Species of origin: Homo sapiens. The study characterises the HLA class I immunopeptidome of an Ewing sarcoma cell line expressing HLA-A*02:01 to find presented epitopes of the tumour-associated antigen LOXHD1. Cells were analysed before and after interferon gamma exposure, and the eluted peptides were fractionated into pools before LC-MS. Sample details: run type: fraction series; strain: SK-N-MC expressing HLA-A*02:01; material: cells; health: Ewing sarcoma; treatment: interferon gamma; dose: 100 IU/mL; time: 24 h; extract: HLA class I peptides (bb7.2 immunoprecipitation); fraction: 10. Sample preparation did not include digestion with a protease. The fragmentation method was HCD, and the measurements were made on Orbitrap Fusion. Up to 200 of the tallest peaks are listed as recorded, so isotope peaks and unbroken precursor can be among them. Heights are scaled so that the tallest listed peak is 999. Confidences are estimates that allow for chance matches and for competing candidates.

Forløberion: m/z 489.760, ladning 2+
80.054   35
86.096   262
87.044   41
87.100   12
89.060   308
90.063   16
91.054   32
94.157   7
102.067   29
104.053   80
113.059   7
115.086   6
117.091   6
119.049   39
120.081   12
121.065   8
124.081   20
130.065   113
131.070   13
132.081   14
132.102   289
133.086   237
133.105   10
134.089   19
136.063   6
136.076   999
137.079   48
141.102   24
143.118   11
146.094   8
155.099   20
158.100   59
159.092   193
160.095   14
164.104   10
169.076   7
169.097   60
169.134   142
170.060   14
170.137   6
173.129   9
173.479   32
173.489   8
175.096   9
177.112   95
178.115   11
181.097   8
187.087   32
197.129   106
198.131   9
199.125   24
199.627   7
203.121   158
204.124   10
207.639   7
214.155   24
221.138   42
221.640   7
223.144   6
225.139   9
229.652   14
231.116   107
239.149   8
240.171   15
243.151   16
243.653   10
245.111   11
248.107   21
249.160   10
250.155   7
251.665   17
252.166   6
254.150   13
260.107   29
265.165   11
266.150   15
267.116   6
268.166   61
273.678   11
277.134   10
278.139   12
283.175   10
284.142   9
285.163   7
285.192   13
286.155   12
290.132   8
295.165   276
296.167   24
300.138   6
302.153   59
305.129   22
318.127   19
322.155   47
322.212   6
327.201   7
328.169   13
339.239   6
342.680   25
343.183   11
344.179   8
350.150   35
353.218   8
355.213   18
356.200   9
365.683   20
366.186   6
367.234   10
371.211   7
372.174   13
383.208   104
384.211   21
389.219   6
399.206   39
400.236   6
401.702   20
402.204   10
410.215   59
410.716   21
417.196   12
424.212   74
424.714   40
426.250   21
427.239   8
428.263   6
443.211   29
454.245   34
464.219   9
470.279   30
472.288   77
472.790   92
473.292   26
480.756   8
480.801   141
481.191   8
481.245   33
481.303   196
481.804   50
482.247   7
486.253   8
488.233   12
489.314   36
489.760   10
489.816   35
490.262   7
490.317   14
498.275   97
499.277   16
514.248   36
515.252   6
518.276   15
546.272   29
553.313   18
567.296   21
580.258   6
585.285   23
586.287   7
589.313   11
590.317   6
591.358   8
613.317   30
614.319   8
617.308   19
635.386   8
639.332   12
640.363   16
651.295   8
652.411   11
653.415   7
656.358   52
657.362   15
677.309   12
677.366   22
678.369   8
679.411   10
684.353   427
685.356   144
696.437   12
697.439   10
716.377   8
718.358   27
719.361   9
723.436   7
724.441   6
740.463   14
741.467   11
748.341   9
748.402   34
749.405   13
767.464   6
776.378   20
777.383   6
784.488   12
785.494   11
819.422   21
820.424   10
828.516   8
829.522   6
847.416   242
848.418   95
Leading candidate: MVAPVWYL (almost certain)
Molecular formula: C49H71N9O10S
Calculated monoisotopic mass: 977.5045 Da
Explained intensity: 57%
Cleavages seen: 6 of 7
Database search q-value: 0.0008
Taxon: Homo sapiens
Neutral mass: 977.505 Da
Order taken from the database: M1-V2
Peak assignments:
y1: 132.10
y2: 295.17
y3: 481.25
y5: 677.37
y6: 748.40
b2: 231.12
b3: 302.15
b4: 399.21
b5: 498.28
b6: 684.35
b7: 847.42
b3-H2O: 284.14
a2: 203.12
a4: 371.21
a5: 470.28
a6: 656.36
a7: 819.42
precursor-H2O++: 480.76
precursor++: 489.76
internal-AP-CO: 141.10
internal-AP: 169.10
internal-PV-CO: 169.13
internal-PV: 197.13
internal-VAP: 268.17
internal-VW: 286.16
internal-WY-CO: 322.16
internal-WY: 350.15
internal-VAPV: 367.23
internal-PVW: 383.21
internal-APVW: 454.25
internal-PVWY: 546.27
imm. L/I: 86.10
imm. M: 104.05
imm. Y: 136.08
imm. W: 159.09
imm. L/I iso1: 87.10
y1 iso1: 133.11
imm. Y iso1: 137.08
imm. W iso1: 160.10
internal-PV-CO iso1: 170.14
internal-PV iso1: 198.13
a2 iso1: 204.12
y2 iso1: 296.17
internal-PVW iso1: 384.21
y3 iso1: 482.25
precursor++ iso1: 490.26
b5 iso1: 499.28
a6 iso1: 657.36
y5 iso1: 678.37
b6 iso1: 685.36
y6 iso1: 749.41
a7 iso1: 820.42
b7 iso1: 848.42